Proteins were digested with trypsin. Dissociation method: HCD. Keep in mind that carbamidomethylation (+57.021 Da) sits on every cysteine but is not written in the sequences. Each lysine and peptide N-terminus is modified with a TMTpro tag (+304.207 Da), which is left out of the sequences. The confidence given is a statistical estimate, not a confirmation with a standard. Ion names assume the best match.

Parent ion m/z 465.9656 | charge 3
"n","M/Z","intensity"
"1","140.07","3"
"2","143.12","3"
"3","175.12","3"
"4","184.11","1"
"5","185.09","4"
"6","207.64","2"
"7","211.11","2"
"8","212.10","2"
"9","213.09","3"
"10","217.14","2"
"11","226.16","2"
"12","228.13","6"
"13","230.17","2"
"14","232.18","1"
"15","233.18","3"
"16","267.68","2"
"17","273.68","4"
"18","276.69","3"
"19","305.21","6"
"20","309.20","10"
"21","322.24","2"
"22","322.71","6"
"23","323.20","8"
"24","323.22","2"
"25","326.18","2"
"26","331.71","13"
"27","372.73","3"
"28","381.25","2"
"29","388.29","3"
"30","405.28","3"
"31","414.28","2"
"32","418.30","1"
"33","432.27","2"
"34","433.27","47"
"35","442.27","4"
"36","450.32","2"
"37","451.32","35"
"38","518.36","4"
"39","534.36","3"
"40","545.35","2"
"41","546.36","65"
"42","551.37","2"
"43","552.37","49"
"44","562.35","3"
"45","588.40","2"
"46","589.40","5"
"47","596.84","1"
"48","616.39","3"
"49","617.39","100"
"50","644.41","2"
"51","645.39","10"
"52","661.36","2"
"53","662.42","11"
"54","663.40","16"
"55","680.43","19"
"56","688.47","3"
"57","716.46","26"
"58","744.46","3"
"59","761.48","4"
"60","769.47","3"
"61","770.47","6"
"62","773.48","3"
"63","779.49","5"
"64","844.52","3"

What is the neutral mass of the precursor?
1394.875 Da = 3 × (m/z − 1.00728).

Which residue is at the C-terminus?
It is lysine (K).

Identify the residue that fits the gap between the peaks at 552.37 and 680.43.
Subtraction gives 128.06, which matches the residue mass of glutamine (Q) (128.06).

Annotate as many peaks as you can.
- y1++, 226.16
- internal VQ, 228.13
- y2-H2O++, 267.68
- y2++, 276.69
- whole tag, 305.21
- y3-H2O++, 331.71
- y4-H2O++, 381.25
- a1, 405.28
- b1, 433.27
- y1, 451.32
- a2, 518.36
- y2-H2O, 534.36
- b2, 546.36
- y2, 552.37
- a3, 589.40
- b3, 617.39
- y3-H2O, 662.42
- y3-NH3, 663.40
- y3, 680.43
- a4, 688.47
- b4, 716.46
- y4-H2O, 761.48
- y4, 779.49
- b5, 844.52

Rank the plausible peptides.
  QLAVQTK 0.99

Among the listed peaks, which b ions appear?
b1, b2, b3, b4 and b5.

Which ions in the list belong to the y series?
y1, y2, y3 and y4.

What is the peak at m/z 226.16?
The peak at m/z 226.16 comes from y1++, that is, the last residue (K), charge 2+.

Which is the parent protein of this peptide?
AP-2 complex subunit alpha-1 (Ap2a1, P17426), residues 804 to 810.